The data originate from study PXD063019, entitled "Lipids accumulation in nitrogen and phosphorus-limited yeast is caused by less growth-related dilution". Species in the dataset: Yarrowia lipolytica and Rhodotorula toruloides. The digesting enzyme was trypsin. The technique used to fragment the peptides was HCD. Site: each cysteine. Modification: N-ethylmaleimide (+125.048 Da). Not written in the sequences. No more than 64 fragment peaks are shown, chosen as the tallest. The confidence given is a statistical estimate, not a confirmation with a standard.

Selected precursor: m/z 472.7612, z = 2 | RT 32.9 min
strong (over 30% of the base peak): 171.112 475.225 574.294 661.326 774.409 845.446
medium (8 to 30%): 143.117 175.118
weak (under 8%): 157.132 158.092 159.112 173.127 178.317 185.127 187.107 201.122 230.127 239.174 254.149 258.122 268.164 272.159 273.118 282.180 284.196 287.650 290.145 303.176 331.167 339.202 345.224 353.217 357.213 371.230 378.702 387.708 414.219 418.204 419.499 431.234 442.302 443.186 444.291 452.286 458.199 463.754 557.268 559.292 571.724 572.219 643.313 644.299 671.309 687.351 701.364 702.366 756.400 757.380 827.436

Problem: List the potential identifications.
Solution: {"VALSVGQDR": 0.99}

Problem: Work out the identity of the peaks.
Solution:
175.118	y1 +R
290.145	y2 +D
418.204	y3 +Q
475.225	y4 +G
574.294	y5 +V
287.650	y5++
661.326	y6 +S
331.167	y6++
774.409	y7 +L
387.708	y7++
845.446	y8 +A
171.112	b2 +VA
284.196	b3 +L
371.230	b4 +S
158.092	y1-NH3
273.118	y2-NH3
458.199	y4-NH3
557.268	y5-NH3
643.313	y6-H2O
644.299	y6-NH3
756.400	y7-H2O
757.380	y7-NH3
378.702	y7-H2O++
827.436	y8-H2O
414.219	y8-H2O++
353.217	b4-H2O
452.286	b5-H2O
143.117	a2
463.754	precursor-H2O++
157.132	int AL-CO
159.112	int SV-CO
173.127	int LS-CO
185.127	int AL
187.107	int SV
201.122	int LS
254.149	int ALS-H2O
272.159	int ALS
357.213	int LSVG

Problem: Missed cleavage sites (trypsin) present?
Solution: There are none.

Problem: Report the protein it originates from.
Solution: WD40 repeat containing protein (Rt10032_c19g6233, A0A511KQR9, Rhodotorula toruloides), residues 216 to 224; the same sequence is also encoded elsewhere (other genes: 2).